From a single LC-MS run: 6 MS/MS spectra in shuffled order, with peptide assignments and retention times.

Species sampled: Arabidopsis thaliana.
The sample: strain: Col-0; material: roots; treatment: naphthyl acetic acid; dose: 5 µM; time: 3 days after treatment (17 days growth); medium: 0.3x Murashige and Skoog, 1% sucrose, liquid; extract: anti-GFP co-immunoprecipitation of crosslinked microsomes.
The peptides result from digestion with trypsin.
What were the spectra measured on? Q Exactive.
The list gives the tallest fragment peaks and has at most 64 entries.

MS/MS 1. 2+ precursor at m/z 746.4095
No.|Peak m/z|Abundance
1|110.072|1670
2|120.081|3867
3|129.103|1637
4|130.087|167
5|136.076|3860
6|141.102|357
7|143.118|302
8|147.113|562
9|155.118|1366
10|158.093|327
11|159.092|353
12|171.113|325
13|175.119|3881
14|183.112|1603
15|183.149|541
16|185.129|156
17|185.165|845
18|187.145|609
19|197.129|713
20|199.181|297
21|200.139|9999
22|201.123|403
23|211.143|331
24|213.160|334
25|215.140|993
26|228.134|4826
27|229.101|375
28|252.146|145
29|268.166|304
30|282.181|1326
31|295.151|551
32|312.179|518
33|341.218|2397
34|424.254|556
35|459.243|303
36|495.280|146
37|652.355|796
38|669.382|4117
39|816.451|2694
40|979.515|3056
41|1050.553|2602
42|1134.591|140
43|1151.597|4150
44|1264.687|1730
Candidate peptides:
#1 NLLTAYFPLFHR: 0.99
Annotated peaks:
y1 +R: 175.119
y2 +H: 312.179
y3 +F: 459.243
y5 +PL: 669.382
y6 +F: 816.451
y7 +Y: 979.515
y8 +A: 1050.553
y9 +T: 1151.597
y10 +L: 1264.687
b2 +NL: 228.134
b3 +L: 341.218
y1-NH3: 158.093
y2-NH3: 295.151
y5-NH3: 652.355
b4-H2O: 424.254
a2: 200.139
int(PL-CO): 183.149
int(LT-CO): 187.145
int(LT-H2O): 197.129
int(PL): 211.143
int(LT): 215.140
immonium H: 110.072
immonium F: 120.081
immonium Y: 136.076
RT (min): 85.2

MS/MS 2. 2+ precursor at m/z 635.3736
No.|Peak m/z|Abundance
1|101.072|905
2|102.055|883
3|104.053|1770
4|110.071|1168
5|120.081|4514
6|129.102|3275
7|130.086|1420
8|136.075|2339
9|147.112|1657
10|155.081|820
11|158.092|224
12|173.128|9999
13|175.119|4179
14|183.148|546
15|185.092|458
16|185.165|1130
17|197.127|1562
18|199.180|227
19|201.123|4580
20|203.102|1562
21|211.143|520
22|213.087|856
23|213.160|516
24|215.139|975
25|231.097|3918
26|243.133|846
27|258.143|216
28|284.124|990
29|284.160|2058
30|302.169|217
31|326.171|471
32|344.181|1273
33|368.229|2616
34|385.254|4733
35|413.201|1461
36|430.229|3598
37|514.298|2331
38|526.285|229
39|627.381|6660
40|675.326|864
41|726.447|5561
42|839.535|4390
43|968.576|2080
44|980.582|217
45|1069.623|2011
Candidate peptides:
#1 SLTELVLEPLR: 0.99
Annotated peaks:
y1 +R: 175.119
y3 +PL: 385.254
y4 +E: 514.298
y5 +L: 627.381
y6 +V: 726.447
y7 +L: 839.535
y8 +E: 968.576
y9 +T: 1069.623
b2 +SL: 201.123
b3 +T: 302.169
y1-NH3: 158.092
y3-NH3: 368.229
b3-H2O: 284.160
b4-H2O: 413.201
b5-H2O: 526.285
a2: 173.128
int(PL-CO): 183.148
int(LV-CO): 185.165
int(LT-H2O): 197.127
int(TE-CO): 203.102
int(PL): 211.143
int(TE-H2O): 213.087
int(LV): 213.160
int(LT): 215.139
int(TE): 231.097
int(EL): 243.133
int(LTE-H2O): 326.171
int(LTE): 344.181
immonium E: 102.055
RT (min): 75.6

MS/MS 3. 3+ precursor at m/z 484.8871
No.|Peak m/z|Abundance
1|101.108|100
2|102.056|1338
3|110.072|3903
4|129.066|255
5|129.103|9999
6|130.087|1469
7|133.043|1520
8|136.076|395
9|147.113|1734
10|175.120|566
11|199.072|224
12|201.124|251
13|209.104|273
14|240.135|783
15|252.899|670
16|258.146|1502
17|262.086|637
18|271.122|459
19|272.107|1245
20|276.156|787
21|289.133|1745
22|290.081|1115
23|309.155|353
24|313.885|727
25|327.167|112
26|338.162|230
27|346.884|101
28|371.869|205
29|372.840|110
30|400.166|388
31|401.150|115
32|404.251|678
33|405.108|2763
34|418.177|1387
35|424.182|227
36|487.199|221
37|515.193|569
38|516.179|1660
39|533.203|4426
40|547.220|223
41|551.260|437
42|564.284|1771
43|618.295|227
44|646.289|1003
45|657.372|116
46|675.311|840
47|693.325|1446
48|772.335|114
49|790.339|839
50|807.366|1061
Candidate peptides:
#1 KC(cam)EDINEC(cam)KEK: 0.99
Annotated peaks:
y1 +K: 147.113
y2 +E: 276.156
y3 +K: 404.251
y4 +C(cam): 564.284
y5 +E: 693.325
y6 +N: 807.366
b2 +KC(cam): 289.133
b3 +E: 418.177
b4 +D: 533.203
b5 +I: 646.289
y1-H2O: 129.103
y1-NH3: 130.087
y2-H2O: 258.146
y5-H2O: 675.311
y5-H2O++: 338.162
y6-NH3: 790.339
b2-H2O: 271.122
b2-NH3: 272.107
b3-H2O: 400.166
b3-NH3: 401.150
b4-H2O: 515.193
b4-NH3: 516.179
a1: 101.108
a5: 618.295
int(C(cam)E-CO): 262.086
int(C(cam)E): 290.081
int(C(cam)ED): 405.108
int(EC(cam)KE): 547.220
immonium E: 102.056
immonium C(cam): 133.043
RT (min): 16.3

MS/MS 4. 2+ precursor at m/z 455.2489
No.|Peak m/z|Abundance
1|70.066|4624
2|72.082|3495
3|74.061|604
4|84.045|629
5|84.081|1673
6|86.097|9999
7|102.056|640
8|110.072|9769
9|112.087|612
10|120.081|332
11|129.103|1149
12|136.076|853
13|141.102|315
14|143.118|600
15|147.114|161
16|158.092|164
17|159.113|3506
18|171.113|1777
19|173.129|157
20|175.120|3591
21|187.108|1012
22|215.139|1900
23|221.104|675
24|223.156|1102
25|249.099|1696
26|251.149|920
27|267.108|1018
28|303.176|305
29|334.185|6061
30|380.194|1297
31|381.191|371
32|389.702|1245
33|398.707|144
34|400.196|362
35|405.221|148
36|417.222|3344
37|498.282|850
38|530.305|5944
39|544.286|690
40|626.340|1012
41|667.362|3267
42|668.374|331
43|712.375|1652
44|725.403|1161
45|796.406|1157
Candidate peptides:
#1 IEHLNQR: 0.99
Annotated peaks:
y1 +R: 175.120
y2 +Q: 303.176
y3 +N: 417.222
y4 +L: 530.305
y5 +H: 667.362
y5++: 334.185
y6 +E: 796.406
y6++: 398.707
b3 +IEH: 380.194
y1-NH3: 158.092
y3-NH3: 400.196
y6-H2O++: 389.702
a2: 215.139
int(HL-CO): 223.156
int(EH-H2O): 249.099
int(HL): 251.149
int(EH): 267.108
immonium E-H2O: 84.045
immonium L/I: 86.097
immonium E: 102.056
immonium H: 110.072
immonium R-NH3: 112.087
RT (min): 19.0

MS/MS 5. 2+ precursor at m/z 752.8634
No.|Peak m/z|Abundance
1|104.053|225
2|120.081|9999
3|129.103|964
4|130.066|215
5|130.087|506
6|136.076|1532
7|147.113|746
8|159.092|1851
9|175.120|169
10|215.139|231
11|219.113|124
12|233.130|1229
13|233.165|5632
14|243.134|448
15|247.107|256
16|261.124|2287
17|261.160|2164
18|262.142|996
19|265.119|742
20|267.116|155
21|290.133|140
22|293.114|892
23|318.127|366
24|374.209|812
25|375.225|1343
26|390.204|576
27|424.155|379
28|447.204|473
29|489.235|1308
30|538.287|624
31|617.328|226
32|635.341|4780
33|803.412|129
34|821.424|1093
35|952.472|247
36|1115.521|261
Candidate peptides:
#1 FLEYMWPYLDK: 0.99
Annotated peaks:
y1 +K: 147.113
y2 +D: 262.142
y3 +L: 375.225
y4 +Y: 538.287
y5 +P: 635.341
y6 +W: 821.424
y7 +M: 952.472
y8 +Y: 1115.521
b2 +FL: 261.160
b3 +E: 390.204
y1-H2O: 129.103
y1-NH3: 130.087
y5-H2O: 617.328
y6-H2O: 803.412
a2: 233.165
int(LE-CO): 215.139
int(PY-CO): 233.130
int(LE): 243.134
int(PY): 261.124
int(EY-CO): 265.119
int(MW-CO): 290.133
int(EY): 293.114
int(MW): 318.127
int(PYL): 374.209
int(EYM): 424.155
int(WPY): 447.204
int(PYLD): 489.235
immonium M: 104.053
immonium F: 120.081
immonium Y: 136.076
immonium W: 159.092
RT (min): 84.0

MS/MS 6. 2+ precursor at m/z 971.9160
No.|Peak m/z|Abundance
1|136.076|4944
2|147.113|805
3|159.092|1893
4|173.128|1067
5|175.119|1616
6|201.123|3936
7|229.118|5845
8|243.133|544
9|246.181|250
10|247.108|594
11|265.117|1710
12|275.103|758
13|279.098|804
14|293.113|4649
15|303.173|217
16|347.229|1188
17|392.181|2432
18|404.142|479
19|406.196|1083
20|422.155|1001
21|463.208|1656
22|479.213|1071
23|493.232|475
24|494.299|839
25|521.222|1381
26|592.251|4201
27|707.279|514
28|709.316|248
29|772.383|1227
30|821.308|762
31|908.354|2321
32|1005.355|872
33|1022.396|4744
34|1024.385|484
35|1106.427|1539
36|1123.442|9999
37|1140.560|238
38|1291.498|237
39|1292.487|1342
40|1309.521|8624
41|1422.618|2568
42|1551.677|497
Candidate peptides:
#1 VEYELWTNSNDEC(cam)GAR: 0.99
Annotated peaks:
y1 +R: 175.119
y3 +GA: 303.173
y4 +C(cam): 463.208
y5 +E: 592.251
y6 +D: 707.279
y8 +SN: 908.354
y9 +N: 1022.396
y10 +T: 1123.442
y11 +W: 1309.521
y12 +L: 1422.618
b2 +VE: 229.118
b3 +Y: 392.181
b4 +E: 521.222
y10-NH3: 1106.427
y11-H2O: 1291.498
y11-NH3: 1292.487
a2: 201.123
a4: 493.232
int(EL): 243.133
int(EY-CO): 265.117
int(EY-H2O): 275.103
int(EY): 293.113
int(EYE-H2O): 404.142
int(YEL): 406.196
int(EYE): 422.155
immonium Y: 136.076
immonium W: 159.092
RT (min): 56.1